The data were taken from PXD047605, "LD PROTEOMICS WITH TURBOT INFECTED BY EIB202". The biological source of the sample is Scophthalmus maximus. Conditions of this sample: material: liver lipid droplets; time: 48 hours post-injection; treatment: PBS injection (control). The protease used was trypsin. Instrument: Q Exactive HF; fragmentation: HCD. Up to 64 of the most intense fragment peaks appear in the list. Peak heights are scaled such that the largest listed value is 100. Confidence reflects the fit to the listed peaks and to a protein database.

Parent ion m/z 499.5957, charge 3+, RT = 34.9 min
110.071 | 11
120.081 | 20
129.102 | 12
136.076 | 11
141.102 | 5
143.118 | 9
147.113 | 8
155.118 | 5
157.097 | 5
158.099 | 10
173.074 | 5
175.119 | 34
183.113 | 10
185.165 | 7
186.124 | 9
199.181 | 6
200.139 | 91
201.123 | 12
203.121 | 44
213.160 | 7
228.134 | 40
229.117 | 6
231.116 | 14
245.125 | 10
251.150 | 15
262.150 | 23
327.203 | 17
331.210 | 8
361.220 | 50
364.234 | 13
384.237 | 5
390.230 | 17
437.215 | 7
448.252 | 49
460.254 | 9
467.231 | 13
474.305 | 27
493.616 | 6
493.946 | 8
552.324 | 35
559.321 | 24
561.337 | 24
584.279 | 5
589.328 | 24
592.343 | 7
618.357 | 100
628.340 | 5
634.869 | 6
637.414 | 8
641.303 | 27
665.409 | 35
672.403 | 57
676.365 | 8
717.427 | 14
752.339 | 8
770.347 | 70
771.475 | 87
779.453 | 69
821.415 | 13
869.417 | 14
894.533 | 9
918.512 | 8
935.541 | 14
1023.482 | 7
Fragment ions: y1 (175.119), y2 (262.150), y3 (361.220), y4 (474.305), y5 (589.328), y6 (676.365), b2 (251.150), b3 (364.234), b5 (592.343), b8 (821.415), b10 (1023.482), y2-NH3 (245.125), immonium H (110.071)
Candidate: LHLLDDGGSDLVSR
Confidence: 0.99
Molecular formula: C63H105N19O23 | Mass error: +1.5 ppm | Bonds covered: 9 of 13
Probably mixed in: NIVLVEGVR (2+, m/z 499.80): b2 (228.134), b3 (327.203), y3 (331.210), y4 (460.254), y5 (559.321), y6 (672.403), y7 (771.475)